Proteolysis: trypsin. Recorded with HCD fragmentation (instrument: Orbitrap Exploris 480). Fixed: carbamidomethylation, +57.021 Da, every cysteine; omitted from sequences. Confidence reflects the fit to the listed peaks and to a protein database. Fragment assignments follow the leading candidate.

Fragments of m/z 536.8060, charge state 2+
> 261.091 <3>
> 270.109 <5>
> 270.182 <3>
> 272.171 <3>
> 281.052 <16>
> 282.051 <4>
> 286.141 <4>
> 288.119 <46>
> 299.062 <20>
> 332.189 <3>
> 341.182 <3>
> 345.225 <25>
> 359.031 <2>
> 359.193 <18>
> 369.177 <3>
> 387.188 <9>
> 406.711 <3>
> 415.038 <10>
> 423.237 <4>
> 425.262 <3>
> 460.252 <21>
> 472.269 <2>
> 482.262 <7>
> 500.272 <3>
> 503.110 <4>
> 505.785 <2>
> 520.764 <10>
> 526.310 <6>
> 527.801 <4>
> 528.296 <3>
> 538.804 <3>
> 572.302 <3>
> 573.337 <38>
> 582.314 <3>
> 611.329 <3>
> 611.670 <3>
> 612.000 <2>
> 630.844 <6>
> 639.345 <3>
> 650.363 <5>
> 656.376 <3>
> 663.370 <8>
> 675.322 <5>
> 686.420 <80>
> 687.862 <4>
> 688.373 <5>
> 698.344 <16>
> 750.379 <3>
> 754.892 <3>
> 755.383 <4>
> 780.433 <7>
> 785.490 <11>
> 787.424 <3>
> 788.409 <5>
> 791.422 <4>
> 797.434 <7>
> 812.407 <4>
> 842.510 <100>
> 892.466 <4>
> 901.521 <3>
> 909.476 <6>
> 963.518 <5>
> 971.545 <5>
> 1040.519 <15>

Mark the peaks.
345.225: y_3; 460.252: y_4; 573.337: y_5; 686.420: y_6; 785.490: y_7; 842.510: y_8; 971.545: y_9; 288.119: b_3; 387.188: b_4; 500.272: b_5; 270.109: b_3-H2O; 369.177: b_4-H2O; 482.262: b_5-H2O; 359.193: a_4; 527.801: p-H2O²⁺; 528.296: p-NH3²⁺; 270.182: int. GVL; 286.141: int. EGV

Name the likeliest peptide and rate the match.
TEGVLLDLGR
Certainty: 99%
Likely co-fragmented peptide: MENRPLALDMPLSELKNPSIATQHTLHR (6+, m/z 536.28): 261.091: b_2; 425.262: y_3; 526.310: y_4; 663.370: y_5; 791.422: y_6; 812.407: b_7; 963.518: y_8; 1040.519: b_9